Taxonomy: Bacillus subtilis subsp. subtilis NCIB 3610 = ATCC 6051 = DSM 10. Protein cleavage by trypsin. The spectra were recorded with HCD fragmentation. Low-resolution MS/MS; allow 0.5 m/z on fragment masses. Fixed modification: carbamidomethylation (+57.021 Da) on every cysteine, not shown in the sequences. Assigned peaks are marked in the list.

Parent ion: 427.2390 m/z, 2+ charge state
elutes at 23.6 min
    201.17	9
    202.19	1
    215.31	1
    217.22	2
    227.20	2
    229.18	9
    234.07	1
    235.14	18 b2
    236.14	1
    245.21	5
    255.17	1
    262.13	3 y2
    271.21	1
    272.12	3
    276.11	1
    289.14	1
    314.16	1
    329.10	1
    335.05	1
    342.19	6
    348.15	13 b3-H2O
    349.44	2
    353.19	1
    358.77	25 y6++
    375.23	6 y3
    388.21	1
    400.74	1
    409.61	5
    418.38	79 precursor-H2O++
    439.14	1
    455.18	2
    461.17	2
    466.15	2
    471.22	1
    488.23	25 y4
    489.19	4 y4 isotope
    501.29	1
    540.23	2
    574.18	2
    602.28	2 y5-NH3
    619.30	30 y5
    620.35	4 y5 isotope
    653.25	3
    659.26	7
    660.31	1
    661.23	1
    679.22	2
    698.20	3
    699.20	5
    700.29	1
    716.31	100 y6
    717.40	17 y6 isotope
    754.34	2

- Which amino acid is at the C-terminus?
  R, arginine.

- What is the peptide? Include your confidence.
  HPMLLSR
Confidence in the match: confident, 99%